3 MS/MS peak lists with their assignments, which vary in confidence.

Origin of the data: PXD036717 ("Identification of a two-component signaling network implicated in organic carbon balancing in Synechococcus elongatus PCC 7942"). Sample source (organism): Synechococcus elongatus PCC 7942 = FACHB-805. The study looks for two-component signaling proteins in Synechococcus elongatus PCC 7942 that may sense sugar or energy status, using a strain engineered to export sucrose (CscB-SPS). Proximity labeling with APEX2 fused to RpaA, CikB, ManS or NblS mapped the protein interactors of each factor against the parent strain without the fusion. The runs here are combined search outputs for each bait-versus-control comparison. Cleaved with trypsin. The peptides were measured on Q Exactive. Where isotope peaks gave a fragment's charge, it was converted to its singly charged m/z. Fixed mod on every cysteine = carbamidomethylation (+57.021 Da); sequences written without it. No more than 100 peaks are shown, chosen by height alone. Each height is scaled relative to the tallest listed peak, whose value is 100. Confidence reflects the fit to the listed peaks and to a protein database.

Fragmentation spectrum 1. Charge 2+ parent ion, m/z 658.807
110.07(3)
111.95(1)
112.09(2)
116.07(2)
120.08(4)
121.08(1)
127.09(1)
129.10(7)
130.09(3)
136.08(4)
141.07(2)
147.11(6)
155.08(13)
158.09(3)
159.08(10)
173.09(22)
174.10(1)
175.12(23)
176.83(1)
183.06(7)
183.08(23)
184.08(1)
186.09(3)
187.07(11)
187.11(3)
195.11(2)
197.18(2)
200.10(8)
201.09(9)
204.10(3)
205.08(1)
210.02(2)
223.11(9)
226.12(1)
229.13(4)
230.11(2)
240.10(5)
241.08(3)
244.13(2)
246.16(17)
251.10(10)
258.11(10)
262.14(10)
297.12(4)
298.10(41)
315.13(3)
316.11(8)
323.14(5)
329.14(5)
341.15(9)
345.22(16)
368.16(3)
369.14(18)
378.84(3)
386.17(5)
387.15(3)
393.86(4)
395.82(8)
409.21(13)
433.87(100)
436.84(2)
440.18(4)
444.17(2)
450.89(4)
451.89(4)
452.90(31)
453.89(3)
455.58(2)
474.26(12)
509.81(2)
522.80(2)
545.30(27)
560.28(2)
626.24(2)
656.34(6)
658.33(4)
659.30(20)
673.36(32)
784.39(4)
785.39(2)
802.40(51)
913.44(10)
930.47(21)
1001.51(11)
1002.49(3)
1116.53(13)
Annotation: 175.12 [y1], 246.16 [y2], 345.22 [y3], 474.26 [y4], 545.30 [y5], 673.36 [y6], 802.40 [y7], 930.47 [y8], 1001.51 [y9], 1116.53 [y10], 201.09 [b2], 316.11 [b3], 387.15 [b4], 158.09 [y1-NH3], 229.13 [y2-NH3], 656.34 [y6-NH3], 784.39 [y7-H2O], 785.39 [y7-NH3], 913.44 [y8-NH3], 183.08 [b2-H2O], 298.10 [b3-H2O], 369.14 [b4-H2O], 626.24 [b6-H2O], 173.09 [a2], 159.08 [internal-AD-CO], 187.07 [internal-AD], 200.10 [internal-AQ], 230.11 [internal-QQ(deam)-CO], 258.11 [internal-QQ(deam)], 315.13 [internal-DAQ], 329.14 [internal-AQQ(deam)], 386.17 [internal-QQ(deam)Q], 112.09 [immonium R-NH3], 174.10 [a2 isotope], 184.08 [b2-H2O isotope]
Hits:
1. EADAQQ(deam)QAEVAR | 99%
Backbone bonds with an ion: 10 of 11; Order not fixed by the main ion series: E1-A2

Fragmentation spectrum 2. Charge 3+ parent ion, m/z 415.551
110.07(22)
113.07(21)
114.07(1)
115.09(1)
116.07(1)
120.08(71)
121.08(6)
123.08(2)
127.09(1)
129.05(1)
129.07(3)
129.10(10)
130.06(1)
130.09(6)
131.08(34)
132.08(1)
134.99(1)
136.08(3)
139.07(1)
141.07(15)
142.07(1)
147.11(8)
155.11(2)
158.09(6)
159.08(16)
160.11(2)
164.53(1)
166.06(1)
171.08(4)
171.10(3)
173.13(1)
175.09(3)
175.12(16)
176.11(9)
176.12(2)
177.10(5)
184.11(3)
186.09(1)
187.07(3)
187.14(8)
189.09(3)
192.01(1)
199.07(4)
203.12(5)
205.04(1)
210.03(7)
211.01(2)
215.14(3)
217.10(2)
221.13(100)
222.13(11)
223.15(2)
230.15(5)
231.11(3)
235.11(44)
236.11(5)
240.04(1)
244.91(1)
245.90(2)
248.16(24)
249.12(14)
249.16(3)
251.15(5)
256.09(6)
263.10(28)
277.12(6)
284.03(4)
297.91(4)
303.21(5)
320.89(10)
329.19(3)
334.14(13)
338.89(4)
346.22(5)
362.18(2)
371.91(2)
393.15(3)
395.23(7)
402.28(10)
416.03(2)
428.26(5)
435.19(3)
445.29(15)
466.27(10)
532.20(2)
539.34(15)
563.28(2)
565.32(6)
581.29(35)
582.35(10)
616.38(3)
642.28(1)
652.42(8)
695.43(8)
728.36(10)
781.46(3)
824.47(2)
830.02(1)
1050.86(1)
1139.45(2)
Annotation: 175.12 [y1], 346.22 [y2], 445.29 [y3], 582.35 [y4], 695.43 [y5], 824.47 [y6], 159.08 [b2], 158.09 [y1-NH3], 329.19 [y2-NH3], 428.26 [y3-NH3], 565.32 [y4-NH3], 141.07 [b2-H2O], 256.09 [b3-H2O], 532.20 [b5-H2O], 131.08 [a2], 110.07 [immonium H], 120.08 [immonium F], 121.08 [immonium F isotope], 132.08 [a2 isotope], 142.07 [b2-H2O isotope], 176.12 [y1 isotope]
Hits:
1. GTDFELHVK(carb)R | 90%
Backbone bonds with an ion: 7 of 9; Order not fixed by the main ion series: G1-T2, D3-F4

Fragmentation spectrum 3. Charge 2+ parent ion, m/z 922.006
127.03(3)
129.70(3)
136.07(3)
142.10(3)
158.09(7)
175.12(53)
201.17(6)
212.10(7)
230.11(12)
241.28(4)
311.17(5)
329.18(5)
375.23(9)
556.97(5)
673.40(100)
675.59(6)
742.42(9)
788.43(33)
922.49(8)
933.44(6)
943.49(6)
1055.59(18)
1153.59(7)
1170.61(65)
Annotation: 175.12 [y1], 375.23 [y3], 673.40 [y6], 788.43 [y7], 230.11 [b2], 329.18 [b3], 1055.59 [b9], 1170.61 [b10], 158.09 [y1-NH3], 212.10 [b2-H2O], 311.17 [b3-H2O], 1153.59 [b10-NH3]
Hits:
1. QTVLESQLRN(deam)GQITVR | 65%